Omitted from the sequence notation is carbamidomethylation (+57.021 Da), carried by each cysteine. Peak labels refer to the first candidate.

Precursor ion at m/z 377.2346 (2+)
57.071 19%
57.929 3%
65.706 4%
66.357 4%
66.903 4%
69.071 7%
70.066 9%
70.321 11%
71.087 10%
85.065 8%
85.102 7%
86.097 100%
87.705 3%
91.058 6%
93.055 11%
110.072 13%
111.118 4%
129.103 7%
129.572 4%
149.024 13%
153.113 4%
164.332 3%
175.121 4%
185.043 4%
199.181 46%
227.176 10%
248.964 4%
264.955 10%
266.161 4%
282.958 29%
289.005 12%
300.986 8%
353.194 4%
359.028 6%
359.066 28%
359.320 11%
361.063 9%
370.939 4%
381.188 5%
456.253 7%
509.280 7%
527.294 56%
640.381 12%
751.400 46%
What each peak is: 86.097 [imm(L/I)], 110.072 [imm(H)], 129.103 [y1-18], 199.181 [a2], 227.176 [b2], 266.161 [y2-18], 381.188 [internal AATH], 456.253 [y4], 509.280 [y5-18], 527.294 [y5], 640.381 [y6]
Candidate peptides: {"IIAATHK": "80%"}
Neutral mass: 752.455 Da

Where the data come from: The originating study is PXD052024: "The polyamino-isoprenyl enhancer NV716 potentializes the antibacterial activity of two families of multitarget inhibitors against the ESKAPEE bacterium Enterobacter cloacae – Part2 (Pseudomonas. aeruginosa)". The sample material stems from Pseudomonas aeruginosa BWHPSA046. The sample: strain: PAO1; material: total cell lysate; extract: streptavidin enrichment of desthiobiotin-clicked proteins. The proteins were cleaved with trypsin. The experiment used Q Exactive Plus as its mass spectrometer. Multiply charged fragments may be listed at their singly charged m/z, since the data were charge-deconvoluted.